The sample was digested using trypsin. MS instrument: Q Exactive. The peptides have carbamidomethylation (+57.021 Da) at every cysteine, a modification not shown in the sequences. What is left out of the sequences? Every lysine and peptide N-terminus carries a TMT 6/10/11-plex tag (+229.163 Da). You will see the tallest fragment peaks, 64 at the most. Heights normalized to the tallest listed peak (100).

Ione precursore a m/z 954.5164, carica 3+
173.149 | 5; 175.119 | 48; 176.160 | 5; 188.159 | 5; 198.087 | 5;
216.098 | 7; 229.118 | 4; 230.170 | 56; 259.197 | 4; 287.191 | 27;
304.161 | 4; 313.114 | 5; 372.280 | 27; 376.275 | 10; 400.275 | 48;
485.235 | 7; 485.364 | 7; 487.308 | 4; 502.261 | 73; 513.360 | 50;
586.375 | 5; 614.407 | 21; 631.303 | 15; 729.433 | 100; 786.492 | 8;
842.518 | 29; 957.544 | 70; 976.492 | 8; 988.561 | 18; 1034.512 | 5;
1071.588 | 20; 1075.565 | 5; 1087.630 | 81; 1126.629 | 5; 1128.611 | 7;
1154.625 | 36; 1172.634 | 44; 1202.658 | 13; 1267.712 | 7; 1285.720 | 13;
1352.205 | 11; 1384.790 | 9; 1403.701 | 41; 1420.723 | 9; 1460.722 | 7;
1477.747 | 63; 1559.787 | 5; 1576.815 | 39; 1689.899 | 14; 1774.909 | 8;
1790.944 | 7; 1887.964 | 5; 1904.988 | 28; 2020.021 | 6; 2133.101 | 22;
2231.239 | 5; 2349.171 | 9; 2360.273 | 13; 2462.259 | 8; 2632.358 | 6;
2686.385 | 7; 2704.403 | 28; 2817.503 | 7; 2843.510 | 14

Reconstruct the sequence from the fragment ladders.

Precursor m/z 954.5164, charge 3+, neutral mass 2860.527 Da.

y-ion ladder, read starting at the C-terminus, from H2O plus a proton (19.018):
y1 175.119: +156.101 = R
y2 304.161: +129.042 = E
y4 502.261: +198.100 = a gap that fits P + T (order open)
y5 631.303: +129.042 = E
y6 988.561: +357.258 = K(+229.16)
y7 1087.630: +99.069 = V
y8 1202.658: +115.028 = D
y 1420.723: +218.065 = a gap that fits A + M(+15.99), or M + S (order open)
y 1477.747: +57.024 = G
y 1576.815: +99.068 = V
y 1689.899: +113.084 = L/I
y 1790.944: +101.045 = T
y 1904.988: +114.044 = N
y 2020.021: +115.033 = D
y 2133.101: +113.080 = L/I
y 2349.171: +216.070 = a gap that fits D + T, or E + S (order open)
y 2462.259: +113.088 = L/I
Gap between the last y ion and the whole peptide (MH+): 399.28 = a gap that fits A + V, or G + L/I, after taking off the terminal +229.16 (order open)

The b ions, taken from the N-terminus, build up from a proton (1.007):
b1 287.191: +286.184 = G with the terminal +229.16
b2 400.275: +113.084 = L/I
b3 513.360: +113.085 = L/I
b4 614.407: +101.047 = T
b5 729.433: +115.026 = D
b6 842.518: +113.085 = L/I
b7 957.544: +115.026 = D
b8 1071.588: +114.044 = N
b9 1172.634: +101.046 = T
b10 1285.720: +113.086 = L/I
b11 1384.790: +99.070 = V
b 1774.909: +390.119 = residues left unassigned
b 2231.239: +456.330 = a gap that fits K(+229.16) + V (order open)
b 2360.273: +129.034 = E

That gives GLLTDLDNTLVG{218.065}DVKE{198.100}ER; these steps do not settle the rest. L is written for L/I.

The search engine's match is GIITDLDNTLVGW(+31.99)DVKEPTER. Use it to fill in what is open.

W(+31.99) accounts for the 218.065 gap (calc. 218.069).
PT accounts for the 198.100 gap (calc. 198.100).
The whole peptide comes to 2860.522 Da, against 2860.527 measured.

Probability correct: 90%
Peak annotations:
  175.119 y1
  198.087 NT-18 internal
  216.098 NT internal
  229.118 DL internal
  230.170 cleaved tag
  259.197 a1
  287.191 b1
  304.161 y2
  372.280 a2
  400.275 b2
  485.235 y4-17
  485.364 a3
  487.308 KE internal
  502.261 y4
  513.360 b3
  586.375 VKE internal
  614.407 b4
  631.303 y5
  729.433 b5
  842.518 b6
  957.544 b7
  988.561 y6
  1071.588 b8
  1087.630 y7
  1154.625 b9-18
  1172.634 b9
  1202.658 y8
  1267.712 b10-18
  1285.720 b10
  1384.790 b11
  1403.701 y9-17
  1420.723 y9
  1460.722 y10-17
  1477.747 y10
  1559.787 y11-17
  1576.815 y11
  1689.899 y12
  1774.909 b14
  1790.944 y13
  1887.964 y14-17
  1904.988 y14
  2020.021 y15
  2133.101 y16
  2231.239 b16
  2349.171 y18
  2360.273 b17
  2462.259 y19